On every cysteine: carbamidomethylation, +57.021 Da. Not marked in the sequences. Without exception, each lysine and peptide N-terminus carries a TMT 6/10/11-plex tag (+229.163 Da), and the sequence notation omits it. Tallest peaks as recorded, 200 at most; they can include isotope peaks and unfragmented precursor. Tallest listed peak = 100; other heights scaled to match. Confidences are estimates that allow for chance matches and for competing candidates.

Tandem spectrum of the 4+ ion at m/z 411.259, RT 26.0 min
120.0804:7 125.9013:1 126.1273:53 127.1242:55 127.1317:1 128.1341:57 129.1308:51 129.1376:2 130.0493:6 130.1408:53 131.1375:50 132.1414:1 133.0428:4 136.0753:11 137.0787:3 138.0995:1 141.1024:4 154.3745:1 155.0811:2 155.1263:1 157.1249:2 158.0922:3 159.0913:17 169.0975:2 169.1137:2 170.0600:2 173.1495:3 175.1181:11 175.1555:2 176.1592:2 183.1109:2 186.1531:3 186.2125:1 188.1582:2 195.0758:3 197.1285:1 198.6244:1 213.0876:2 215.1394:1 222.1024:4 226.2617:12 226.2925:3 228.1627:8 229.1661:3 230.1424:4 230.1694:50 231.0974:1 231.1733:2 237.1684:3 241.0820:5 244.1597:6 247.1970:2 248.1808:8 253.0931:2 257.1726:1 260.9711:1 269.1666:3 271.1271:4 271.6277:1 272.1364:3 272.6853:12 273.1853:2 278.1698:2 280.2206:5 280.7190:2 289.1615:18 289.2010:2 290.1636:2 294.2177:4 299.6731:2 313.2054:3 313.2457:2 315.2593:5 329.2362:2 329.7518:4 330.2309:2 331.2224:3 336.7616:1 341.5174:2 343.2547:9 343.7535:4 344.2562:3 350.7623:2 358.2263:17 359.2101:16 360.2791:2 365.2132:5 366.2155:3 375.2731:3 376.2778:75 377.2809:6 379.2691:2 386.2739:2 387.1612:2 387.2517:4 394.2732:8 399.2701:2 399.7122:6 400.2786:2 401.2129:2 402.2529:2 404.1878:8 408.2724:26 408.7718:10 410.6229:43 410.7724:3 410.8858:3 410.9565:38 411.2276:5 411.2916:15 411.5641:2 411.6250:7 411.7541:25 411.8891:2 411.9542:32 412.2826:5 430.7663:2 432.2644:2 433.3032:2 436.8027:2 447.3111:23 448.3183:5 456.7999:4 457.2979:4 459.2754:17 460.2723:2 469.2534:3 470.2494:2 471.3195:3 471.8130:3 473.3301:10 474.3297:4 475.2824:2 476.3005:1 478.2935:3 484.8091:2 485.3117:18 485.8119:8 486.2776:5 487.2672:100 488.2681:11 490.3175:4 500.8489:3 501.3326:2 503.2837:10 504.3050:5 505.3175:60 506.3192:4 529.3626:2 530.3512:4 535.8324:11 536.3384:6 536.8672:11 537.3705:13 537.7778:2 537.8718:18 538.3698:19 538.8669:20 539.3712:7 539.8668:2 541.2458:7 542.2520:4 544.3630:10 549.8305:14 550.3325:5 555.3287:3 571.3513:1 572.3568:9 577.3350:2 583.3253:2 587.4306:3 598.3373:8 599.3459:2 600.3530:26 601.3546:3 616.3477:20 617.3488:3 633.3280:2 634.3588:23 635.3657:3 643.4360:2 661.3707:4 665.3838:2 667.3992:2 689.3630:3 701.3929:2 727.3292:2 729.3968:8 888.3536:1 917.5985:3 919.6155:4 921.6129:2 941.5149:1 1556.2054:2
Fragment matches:
y1 376.2778
y2 447.3111
y3 544.3630
y3++ 272.6853
b1 587.4306
b1++ 294.2177
b3++ 408.2724
b4++ 456.7999
b5++ 485.3117
b6++ 549.8305
y7-NH3++ 470.2494
b3-H2O++ 399.2701
b5-H2O++ 476.3005
whole tag 230.1694
tag reporter 126.1273
tag reporter 127.1242
tag reporter 127.1317
tag reporter 128.1341
tag reporter 129.1308
tag reporter 129.1376
tag reporter 130.1408
tag reporter 131.1375
tag reporter isotope 132.1414
whole tag isotope 231.1733
y3++ isotope 273.1853
y1 isotope 377.2809
b3++ isotope 408.7718
y2 isotope 448.3183
b4++ isotope 457.2979
b5++ isotope 485.8119
b6++ isotope 550.3325
Sequence: KVEPGEPAK 99%
Mods: only the fixed ones
Elemental formula: C66[13C]12H131N14[15N]3O20
Calculated mass: 1641.0070 Da
Matched intensity: 37%
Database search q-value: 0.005
Source protein: UPF0690 protein C1orf52 (C1orf52, Q8N6N3)

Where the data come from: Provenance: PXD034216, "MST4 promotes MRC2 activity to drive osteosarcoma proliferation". The sample was obtained from Homo sapiens. Recorded for this sample: strain: SaOS-2; material: osteosarcoma cells; tmt mix: MST4 overexpression and empty vector control, three replicates each. Digested with trypsin. Data were collected with HCD fragmentation on Orbitrap Fusion.